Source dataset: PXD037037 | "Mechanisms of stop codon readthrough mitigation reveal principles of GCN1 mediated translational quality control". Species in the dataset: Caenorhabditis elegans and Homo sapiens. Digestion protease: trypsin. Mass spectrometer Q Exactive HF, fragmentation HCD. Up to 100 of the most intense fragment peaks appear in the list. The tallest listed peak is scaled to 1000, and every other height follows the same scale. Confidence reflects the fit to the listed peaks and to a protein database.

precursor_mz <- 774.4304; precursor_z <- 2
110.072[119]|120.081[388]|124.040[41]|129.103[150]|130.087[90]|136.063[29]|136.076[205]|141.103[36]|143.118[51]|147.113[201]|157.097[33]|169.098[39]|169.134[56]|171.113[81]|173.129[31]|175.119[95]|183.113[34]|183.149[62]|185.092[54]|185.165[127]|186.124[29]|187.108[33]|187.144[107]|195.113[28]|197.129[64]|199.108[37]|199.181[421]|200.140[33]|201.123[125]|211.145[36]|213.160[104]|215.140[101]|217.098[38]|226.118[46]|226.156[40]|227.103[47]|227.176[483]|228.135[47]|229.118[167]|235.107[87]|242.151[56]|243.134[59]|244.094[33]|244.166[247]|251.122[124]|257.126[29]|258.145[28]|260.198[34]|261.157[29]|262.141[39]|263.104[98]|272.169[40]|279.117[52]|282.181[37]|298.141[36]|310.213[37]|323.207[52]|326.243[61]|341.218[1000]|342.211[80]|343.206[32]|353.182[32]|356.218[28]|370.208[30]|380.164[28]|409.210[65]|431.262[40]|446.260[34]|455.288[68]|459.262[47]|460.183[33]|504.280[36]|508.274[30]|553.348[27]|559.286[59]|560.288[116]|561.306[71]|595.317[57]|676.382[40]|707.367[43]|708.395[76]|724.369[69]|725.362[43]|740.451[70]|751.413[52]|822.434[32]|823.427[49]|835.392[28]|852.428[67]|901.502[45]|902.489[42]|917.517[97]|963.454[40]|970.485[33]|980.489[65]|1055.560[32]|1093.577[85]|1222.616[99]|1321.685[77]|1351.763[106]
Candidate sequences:
1. LLVELQQYGYPPK, probability 99%
Modified residues: none
Formula: C74H114N16O20
Calculated mass: 1546.8395 Da
Intensity explained: 54%
Bond coverage: 11 of 12
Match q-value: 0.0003
Source protein: Putative peroxisomal biogenesis factor 19 (prx-19, P34453)
Protein positions: 237-249
Organism: Caenorhabditis elegans
Residues whose order the peaks leave open: none
Assignments: y1-H2O = 129.103; y1-NH3 = 130.087; immonium Y = 136.076; y1 = 147.113; internal-LV-CO = 185.165; internal-PP = 195.113; a2 = 199.181; internal-VE-CO = 201.123; internal-LV = 213.160; internal-EL-CO = 215.140; y2-H2O = 226.156; b2 = 227.176; internal-VE = 229.118; internal-LQ = 242.151; internal-EL = 243.134; y2 = 244.166; internal-QQ = 257.126; y3-H2O = 323.207; b3 = 326.243; y3 = 341.218; internal-LQQ = 370.208; b4 = 455.288; y4 = 504.280; y5 = 561.306; y6 = 724.369; y7-NH3 = 835.392; y7 = 852.428; y8-NH3 = 963.454; y8 = 980.489; y9 = 1093.577; y10 = 1222.616; y11 = 1321.685